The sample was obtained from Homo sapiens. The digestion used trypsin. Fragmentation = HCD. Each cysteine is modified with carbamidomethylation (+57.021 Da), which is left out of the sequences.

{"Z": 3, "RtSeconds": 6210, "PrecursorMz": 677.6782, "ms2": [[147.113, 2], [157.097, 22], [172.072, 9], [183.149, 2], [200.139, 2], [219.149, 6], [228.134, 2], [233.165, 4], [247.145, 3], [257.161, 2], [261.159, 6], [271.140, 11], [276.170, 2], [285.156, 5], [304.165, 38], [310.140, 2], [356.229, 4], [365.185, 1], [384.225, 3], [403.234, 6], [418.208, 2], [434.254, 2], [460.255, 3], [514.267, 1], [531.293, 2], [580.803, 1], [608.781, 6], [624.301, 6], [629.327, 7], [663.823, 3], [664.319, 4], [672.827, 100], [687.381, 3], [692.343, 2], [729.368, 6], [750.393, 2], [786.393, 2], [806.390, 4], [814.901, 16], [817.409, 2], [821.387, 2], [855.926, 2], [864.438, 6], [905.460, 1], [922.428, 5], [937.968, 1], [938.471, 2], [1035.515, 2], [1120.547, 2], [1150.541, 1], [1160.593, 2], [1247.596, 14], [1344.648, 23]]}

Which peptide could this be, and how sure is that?
(carb)-LFVGNLPPDITEEEMRK
Est. probability: 0.99

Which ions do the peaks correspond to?
147.113: y1, 157.097: b1, 172.072: int(GN), 200.139: int(NL-CO), 219.149: int(FV-CO), 228.134: int(NL), 247.145: int(FV), 271.140: int(VGN), 276.170: a2, 285.156: int(GNL), 304.165: b2, 310.140: int(PPD), 384.225: int(VGNL), 403.234: b3, 418.208: int(FVGN), 434.254: y3, 460.255: b4, 624.301: y10++, 663.823: y11-H2O++, 664.319: y11-NH3++, 672.827: y11++, 687.381: b6, 692.343: y5, 729.368: y12++, 786.393: y13++, 806.390: y14-NH3++, 814.901: y14++, 821.387: y6, 855.926: y15-NH3++, 864.438: y15++, 922.428: y7, 937.968: y16++, 938.471: y16++ isotope, 1035.515: y8, 1150.541: y9, 1247.596: y10, 1344.648: y11

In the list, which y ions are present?
y1, y3, y5, y6, y7, y8, y9, y10, y11, y12, y13, y14, y15 and y16.

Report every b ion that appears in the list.
b1, b2, b3, b4 and b6.

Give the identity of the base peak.
The identity of the m/z 672.827 peak is y11++: the last 11 residues (PPDITEEEMRK), charge 2+.